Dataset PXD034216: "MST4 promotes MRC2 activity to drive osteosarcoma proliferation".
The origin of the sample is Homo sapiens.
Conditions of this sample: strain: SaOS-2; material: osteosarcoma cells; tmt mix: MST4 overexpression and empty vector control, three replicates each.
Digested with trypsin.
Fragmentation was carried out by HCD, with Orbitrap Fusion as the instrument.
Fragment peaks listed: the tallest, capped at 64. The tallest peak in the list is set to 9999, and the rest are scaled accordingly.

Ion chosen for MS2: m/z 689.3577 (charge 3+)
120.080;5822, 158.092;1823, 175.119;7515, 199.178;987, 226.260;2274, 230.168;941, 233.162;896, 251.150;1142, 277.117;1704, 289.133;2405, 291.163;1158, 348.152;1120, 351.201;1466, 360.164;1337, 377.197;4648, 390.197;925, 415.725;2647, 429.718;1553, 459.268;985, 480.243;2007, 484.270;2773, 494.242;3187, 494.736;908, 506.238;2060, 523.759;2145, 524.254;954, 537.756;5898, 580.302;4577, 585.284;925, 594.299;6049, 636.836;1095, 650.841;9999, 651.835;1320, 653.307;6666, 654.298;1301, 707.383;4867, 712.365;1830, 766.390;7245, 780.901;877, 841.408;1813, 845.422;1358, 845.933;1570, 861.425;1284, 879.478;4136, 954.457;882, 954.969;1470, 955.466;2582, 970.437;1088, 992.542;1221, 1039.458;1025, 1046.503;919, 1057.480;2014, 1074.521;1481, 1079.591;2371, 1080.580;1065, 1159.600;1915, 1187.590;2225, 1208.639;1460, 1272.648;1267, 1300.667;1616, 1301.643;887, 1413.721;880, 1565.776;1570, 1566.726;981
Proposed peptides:
1. [TMT6plex]-DRPMEESLLLFEAMR (confidence 99%)
Modified residues: a TMT 6/10/11-plex tag on the N-terminus | Theoretical neutral mass: 2065.0539 Da | Intensity explained: 69% | Bonds covered: 10 of 14 | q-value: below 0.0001 | From protein: Glutamine--tRNA ligase (QARS1, P47897) | Taxon: Homo sapiens | Observed mass: 2065.051 Da
Ion assignments: immonium F (120.080); y1-NH3 (158.092); y1 (175.119); whole tag (230.168); b2^2 (251.150); int. FE (277.117); y2-NH3 (289.133); b3-NH3^2 (291.163); y3-NH3 (360.164); y3 (377.197); b5^2 (429.718); b2-NH3 (484.270); b6^2 (494.242); y4 (506.238); b7^2 (537.756); b8^2 (594.299); b9^2 (650.841); y5 (653.307); b10^2 (707.383); b4-NH3 (712.365); y6 (766.390); b5-NH3 (841.408); y7 (879.478); b6-NH3 (970.437); b7-NH3 (1057.480); y9 (1079.591); a8 (1159.600); b8 (1187.590); y10 (1208.639); b9 (1300.667); y13 (1565.776)